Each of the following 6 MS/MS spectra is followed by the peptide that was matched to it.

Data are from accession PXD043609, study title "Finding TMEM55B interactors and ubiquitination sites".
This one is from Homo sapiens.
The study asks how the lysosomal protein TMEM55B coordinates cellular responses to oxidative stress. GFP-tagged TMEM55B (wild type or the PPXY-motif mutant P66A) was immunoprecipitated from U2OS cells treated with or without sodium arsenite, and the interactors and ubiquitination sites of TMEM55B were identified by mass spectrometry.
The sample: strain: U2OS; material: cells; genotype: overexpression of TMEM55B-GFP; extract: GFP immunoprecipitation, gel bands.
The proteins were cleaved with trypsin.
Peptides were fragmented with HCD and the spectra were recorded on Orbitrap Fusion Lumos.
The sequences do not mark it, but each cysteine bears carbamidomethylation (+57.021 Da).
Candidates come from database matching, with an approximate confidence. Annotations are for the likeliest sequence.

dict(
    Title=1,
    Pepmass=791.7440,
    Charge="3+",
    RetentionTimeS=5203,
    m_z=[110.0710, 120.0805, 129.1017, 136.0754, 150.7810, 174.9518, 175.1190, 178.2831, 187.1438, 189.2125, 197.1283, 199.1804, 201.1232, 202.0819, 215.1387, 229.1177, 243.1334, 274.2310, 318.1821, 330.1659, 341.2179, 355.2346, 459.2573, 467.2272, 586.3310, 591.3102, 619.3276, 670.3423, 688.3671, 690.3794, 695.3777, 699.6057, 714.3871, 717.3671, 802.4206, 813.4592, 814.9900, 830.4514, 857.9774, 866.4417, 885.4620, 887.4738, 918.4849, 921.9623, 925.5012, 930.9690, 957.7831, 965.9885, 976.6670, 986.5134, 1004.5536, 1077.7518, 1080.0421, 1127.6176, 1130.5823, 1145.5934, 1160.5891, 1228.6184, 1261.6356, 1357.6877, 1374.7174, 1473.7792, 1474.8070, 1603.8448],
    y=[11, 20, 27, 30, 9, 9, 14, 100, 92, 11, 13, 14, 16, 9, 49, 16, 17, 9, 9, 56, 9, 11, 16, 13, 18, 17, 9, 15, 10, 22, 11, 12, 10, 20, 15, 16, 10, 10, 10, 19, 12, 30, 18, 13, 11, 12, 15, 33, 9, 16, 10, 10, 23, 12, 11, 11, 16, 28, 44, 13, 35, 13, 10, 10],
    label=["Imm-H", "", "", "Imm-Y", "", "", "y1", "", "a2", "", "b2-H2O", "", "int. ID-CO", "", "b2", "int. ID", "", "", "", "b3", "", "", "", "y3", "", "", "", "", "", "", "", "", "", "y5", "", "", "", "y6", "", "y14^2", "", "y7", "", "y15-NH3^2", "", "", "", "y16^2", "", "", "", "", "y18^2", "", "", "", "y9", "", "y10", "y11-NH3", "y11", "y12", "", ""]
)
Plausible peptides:
  TIDIAQEEVLTCLGIHLYER | 99%
Molecular formula: C104H169N27O34S; Monoisotopic mass: 2372.2046 Da; Precursor error: +2.3 ppm; Explained intensity: 48%; Backbone bonds with an ion: 13 of 19; Stretches of unproven order: T1-I2, A5-Q6, C12-L13, H16-L17, Y18-E19

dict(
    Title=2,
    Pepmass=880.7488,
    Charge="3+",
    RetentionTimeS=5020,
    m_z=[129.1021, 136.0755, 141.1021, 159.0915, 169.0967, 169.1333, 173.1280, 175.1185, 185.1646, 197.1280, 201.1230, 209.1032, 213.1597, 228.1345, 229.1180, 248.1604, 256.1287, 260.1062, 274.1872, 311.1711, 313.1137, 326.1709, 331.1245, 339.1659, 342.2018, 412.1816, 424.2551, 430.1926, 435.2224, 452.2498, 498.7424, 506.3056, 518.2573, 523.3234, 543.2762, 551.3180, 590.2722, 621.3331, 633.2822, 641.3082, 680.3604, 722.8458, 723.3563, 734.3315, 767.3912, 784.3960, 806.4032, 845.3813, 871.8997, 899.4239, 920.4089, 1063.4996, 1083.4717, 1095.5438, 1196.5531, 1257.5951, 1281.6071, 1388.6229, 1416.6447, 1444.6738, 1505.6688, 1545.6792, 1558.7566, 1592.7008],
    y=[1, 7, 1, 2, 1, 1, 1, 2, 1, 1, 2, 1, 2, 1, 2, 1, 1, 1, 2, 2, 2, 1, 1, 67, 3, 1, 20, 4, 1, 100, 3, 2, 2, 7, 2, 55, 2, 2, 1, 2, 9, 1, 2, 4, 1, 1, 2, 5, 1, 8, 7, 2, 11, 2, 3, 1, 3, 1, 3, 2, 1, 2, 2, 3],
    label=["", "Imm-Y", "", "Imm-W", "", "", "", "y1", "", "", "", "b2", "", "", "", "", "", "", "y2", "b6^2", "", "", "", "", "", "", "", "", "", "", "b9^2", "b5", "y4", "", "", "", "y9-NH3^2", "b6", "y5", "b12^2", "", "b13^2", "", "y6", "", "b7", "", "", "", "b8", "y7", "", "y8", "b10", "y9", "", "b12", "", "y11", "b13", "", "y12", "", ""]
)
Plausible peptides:
  HAIAIDYDPVEGYIYWTDDEVR | 99%
Molecular formula: C121H170N28O39; Monoisotopic mass: 2639.2180 Da; Precursor error: +2.5 ppm; Explained intensity: 20%; Backbone bonds with an ion: 17 of 21; Stretches of unproven order: H1-A2, I3-I5, D19-E20

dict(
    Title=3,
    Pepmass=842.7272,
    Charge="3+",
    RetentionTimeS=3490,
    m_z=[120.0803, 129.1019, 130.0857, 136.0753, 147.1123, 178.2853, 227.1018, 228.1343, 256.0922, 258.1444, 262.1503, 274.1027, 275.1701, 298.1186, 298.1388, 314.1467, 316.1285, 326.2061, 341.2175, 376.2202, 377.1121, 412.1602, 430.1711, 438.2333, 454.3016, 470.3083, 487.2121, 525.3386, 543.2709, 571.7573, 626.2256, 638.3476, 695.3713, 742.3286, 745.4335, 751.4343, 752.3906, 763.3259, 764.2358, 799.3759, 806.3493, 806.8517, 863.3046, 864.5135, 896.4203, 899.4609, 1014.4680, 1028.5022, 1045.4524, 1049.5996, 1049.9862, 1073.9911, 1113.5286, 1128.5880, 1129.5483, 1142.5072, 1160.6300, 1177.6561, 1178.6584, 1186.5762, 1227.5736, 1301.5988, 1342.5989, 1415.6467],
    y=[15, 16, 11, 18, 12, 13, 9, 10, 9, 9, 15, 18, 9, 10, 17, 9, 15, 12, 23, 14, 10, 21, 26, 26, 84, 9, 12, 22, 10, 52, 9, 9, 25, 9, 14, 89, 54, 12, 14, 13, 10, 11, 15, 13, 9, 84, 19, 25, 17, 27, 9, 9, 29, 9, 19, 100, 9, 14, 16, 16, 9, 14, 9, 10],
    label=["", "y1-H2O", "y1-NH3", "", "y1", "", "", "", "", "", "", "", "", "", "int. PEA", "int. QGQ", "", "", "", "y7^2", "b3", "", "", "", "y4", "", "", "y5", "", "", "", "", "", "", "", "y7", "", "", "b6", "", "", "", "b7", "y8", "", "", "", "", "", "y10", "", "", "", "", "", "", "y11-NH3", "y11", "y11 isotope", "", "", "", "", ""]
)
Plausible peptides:
  CSEEEEVSDQGVQGQIPEAPPLK | 90%
Molecular formula: C105H168N28O42S; Monoisotopic mass: 2525.1592 Da; Precursor error: +0.2 ppm; Explained intensity: 30%; Backbone bonds with an ion: 10 of 22; Stretches of unproven order: C1-E3, S8-V12, G14-Q15, P17-E18, P20-L22

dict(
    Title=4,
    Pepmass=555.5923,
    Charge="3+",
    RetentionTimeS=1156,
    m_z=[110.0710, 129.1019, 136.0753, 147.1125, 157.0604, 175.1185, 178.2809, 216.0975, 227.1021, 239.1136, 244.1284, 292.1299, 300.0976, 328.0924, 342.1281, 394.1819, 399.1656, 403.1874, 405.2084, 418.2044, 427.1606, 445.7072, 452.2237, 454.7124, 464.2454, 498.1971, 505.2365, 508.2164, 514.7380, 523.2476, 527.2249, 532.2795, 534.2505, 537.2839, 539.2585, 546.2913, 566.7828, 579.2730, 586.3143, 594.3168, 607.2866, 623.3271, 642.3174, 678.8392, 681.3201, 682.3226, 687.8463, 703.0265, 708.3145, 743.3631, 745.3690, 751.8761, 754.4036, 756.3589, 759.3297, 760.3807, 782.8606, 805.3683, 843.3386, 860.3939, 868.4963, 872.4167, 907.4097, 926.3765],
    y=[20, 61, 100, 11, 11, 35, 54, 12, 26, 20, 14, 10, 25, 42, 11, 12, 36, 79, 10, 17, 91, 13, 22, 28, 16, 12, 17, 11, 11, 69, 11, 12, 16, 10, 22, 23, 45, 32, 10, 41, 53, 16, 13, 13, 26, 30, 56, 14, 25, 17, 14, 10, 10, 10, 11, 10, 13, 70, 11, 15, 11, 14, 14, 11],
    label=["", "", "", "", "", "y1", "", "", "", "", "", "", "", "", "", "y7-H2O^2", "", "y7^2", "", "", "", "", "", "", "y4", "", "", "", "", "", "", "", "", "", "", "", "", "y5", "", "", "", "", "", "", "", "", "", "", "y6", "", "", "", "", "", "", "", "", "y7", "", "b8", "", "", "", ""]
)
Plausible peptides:
  EDKSLSEAPEDTSTR | 90%
Molecular formula: C66H109N19O31; Monoisotopic mass: 1663.7537 Da; Precursor error: +0.8 ppm; Explained intensity: 18%; Backbone bonds with an ion: 5 of 14; Stretches of unproven order: E1-A8, T12-T14

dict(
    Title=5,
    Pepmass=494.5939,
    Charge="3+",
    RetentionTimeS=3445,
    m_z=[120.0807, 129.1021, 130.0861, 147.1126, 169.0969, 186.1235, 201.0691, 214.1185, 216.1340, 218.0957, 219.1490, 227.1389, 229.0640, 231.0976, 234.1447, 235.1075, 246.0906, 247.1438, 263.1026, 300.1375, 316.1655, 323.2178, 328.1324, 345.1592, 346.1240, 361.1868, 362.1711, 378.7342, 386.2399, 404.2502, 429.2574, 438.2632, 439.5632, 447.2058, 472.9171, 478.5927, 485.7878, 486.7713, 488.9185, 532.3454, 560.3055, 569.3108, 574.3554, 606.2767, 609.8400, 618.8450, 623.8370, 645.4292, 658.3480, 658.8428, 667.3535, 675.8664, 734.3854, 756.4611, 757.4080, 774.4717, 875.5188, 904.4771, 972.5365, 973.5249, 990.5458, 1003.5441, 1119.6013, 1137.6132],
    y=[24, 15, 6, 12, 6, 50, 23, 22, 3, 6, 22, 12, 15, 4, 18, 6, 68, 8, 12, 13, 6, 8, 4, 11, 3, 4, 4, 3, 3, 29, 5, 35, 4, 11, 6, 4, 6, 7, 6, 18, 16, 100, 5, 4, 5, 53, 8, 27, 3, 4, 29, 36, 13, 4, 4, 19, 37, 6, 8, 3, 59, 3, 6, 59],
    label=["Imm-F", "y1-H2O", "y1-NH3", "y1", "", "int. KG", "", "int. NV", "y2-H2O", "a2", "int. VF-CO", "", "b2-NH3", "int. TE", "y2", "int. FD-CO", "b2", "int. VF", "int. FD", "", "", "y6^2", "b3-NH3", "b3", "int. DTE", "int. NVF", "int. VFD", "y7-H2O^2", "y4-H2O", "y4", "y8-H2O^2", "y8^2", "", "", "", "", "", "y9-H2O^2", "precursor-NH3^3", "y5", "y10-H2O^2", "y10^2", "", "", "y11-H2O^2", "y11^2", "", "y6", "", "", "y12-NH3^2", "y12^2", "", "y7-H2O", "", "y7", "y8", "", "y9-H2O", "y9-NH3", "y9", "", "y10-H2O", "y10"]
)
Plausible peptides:
  MNVFDTELKGLSK | 99%
Molecular formula: C65H108N16O21S; Monoisotopic mass: 1480.7596 Da; Precursor error: +0.2 ppm; Explained intensity: 86%; Backbone bonds with an ion: 11 of 12; Stretches of unproven order: G10-L11

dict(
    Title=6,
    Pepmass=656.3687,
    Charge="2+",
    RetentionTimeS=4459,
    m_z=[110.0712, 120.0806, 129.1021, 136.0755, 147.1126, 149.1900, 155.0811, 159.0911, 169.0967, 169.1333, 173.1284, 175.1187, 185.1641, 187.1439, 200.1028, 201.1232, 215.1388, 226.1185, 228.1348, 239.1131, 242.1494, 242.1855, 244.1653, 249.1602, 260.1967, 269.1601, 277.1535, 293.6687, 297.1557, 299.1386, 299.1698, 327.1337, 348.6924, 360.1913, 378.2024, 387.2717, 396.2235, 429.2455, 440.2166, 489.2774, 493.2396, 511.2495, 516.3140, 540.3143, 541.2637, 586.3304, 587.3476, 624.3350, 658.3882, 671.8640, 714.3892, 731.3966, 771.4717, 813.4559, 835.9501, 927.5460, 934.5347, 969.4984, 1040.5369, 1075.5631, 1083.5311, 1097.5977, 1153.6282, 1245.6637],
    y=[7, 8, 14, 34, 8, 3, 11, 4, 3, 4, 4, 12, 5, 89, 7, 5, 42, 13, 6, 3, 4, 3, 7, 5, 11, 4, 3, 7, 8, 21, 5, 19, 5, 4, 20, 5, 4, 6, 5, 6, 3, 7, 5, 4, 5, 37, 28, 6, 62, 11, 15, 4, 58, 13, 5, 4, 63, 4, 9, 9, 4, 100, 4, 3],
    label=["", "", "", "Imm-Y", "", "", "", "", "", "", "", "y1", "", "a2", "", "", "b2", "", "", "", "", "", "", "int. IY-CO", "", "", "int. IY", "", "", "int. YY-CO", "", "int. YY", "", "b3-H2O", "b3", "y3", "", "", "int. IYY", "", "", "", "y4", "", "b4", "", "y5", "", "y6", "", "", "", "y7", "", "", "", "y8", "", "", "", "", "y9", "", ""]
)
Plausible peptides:
  TIYYIAAELVR | 99%
Molecular formula: C62H98N14O17; Monoisotopic mass: 1310.7234 Da; Precursor error: -0.4 ppm; Explained intensity: 65%; Backbone bonds with an ion: 8 of 10; Stretches of unproven order: T1-I2, L9-V10